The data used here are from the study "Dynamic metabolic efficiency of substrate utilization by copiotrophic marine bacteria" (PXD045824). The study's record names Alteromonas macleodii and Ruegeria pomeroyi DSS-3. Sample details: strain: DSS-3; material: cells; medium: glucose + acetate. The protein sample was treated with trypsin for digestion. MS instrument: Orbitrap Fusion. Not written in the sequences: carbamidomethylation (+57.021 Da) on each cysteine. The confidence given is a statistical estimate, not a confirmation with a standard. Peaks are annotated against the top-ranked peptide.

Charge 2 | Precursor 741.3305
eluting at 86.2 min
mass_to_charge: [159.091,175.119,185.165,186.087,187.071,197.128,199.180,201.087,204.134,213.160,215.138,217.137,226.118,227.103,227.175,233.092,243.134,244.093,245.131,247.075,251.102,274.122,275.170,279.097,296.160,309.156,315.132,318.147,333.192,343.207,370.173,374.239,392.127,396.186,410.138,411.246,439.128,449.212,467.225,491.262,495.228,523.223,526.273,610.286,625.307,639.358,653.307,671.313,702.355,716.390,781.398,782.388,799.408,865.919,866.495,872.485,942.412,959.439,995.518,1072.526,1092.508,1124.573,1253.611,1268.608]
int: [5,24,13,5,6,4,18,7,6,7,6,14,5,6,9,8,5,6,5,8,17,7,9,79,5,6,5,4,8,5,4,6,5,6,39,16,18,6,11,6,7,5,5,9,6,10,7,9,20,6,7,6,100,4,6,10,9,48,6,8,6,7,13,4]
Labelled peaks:
333.192 y2 +WK
491.262 y4 +SA
702.355 y6 +PN
799.408 y7 +P
959.439 y8 +C
1072.526 y9 +I
279.097 b2 +YD
410.138 b3 +M
523.223 b4 +I
781.398 y7-H2O
782.388 y7-NH3
942.412 y8-NH3
392.127 b3-H2O
251.102 a2
495.228 a4
217.137 int MI-CO
245.131 int MI
247.075 int DM
274.122 int IC
309.156 int PPN
370.173 int PNSA
396.186 int PPNS
467.225 int PPNSA
653.307 int PPNSAW
159.091 imm W
Putative peptide: YDMICPPNSAWK
ID confidence: 0.99
Modifications: only the fixed ones
Matched intensity: 58%
Protein match: Proline iminopeptidase (pip, Q5LWK9)
Protein positions: 263-274
Taxon: Ruegeria pomeroyi
Precursor neutral mass: 1480.646 Da
Likely also present: ILEEENILDHVR, 2+, precursor 740.39. Ions: y1 175.119, b2 227.175, y3 411.246, y4 526.273, y5 639.358, y9 1124.573, y10 1253.611